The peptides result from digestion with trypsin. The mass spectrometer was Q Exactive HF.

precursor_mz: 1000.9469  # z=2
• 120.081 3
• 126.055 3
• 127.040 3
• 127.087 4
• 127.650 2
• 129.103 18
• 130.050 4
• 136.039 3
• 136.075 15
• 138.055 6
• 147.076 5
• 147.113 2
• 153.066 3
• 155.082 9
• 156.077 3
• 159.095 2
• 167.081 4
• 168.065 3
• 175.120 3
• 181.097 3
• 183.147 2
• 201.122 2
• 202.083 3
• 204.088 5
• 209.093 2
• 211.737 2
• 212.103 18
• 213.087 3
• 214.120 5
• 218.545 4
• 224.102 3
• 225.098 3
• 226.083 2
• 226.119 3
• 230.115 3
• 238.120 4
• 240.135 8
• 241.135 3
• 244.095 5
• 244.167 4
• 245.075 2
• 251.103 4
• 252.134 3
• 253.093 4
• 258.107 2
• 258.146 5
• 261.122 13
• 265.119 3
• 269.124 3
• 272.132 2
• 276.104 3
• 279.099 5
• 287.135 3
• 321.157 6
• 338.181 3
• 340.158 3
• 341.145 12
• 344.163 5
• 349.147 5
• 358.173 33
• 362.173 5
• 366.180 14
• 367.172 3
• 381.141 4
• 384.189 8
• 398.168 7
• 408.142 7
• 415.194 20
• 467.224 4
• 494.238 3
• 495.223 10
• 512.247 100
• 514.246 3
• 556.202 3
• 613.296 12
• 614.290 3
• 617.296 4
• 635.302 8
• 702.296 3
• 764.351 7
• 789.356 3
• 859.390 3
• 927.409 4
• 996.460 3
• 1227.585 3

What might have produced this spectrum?
1) YDEKVEYSNPYTPGPNQ | very high, 99%

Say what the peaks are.
127.087 (internal PG-CO), 130.050 (y1-NH3), 136.075 (Imm-Y), 147.076 (y1), 155.082 (internal PG), 202.083 (internal SN), 212.103 (internal NP), 240.135 (internal EK-H2O), 244.095 (y2-NH3), 245.075 (internal DE), 251.103 (a2), 252.134 (internal PGP), 258.146 (internal EK), 261.122 (y2), 265.119 (internal YT), 269.124 (internal GPN), 279.099 (b2), 341.145 (y3-NH3), 344.163 (internal PYT-H2O), 358.173 (y3), 362.173 (internal PYT), 366.180 (internal PGPN), 398.168 (y4-NH3), 408.142 (b3), 415.194 (y4), 495.223 (y5-NH3), 512.247 (y5), 613.296 (y6), 617.296 (b5-H2O), 635.302 (b5), 764.351 (b6), 927.409 (b7)

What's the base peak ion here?
The peak at m/z 512.247 belongs to y5, i.e. the last 5 residues (PGPNQ), charge 1+.